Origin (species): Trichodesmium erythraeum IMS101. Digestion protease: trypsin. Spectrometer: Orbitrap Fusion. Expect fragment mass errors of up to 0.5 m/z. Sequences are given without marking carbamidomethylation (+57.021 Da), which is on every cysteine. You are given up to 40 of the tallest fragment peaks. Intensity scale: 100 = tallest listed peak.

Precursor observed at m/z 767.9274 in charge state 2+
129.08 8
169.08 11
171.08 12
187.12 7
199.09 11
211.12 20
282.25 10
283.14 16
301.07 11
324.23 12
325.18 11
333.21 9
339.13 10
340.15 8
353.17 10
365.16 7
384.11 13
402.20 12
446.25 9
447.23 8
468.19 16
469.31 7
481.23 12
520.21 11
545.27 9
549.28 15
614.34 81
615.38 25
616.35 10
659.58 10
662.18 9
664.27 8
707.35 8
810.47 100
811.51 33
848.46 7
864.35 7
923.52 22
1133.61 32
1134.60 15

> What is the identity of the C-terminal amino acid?
The residue is lysine (K).

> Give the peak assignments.
333.21 -> y(3), 446.25 -> y(4), 614.34 -> y(6), 810.47 -> y(8), 923.52 -> y(9), 1133.61 -> y(11), 187.12 -> b(2), 301.07 -> b(3), 402.20 -> b(4), 129.08 -> y(1)-18, 169.08 -> b(2)-18, 283.14 -> b(3)-18, 384.11 -> b(4)-18, 481.23 -> b(5)-18, 707.35 -> b(7)-18, 615.38 -> y(6) iso1, 811.51 -> y(8) iso1, 1134.60 -> y(11) iso1

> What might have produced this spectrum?
#1 EGNTPLIPVPAIADK 99%

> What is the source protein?
Threonine synthase (Tery_0140, Q11A39), residues 46 to 60.

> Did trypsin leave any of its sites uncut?
No missed sites.

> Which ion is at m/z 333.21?
What appears at m/z 333.21 is y(3), namely the last 3 residues (ADK), charge 1+.

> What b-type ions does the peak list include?
b2, b3 and b4.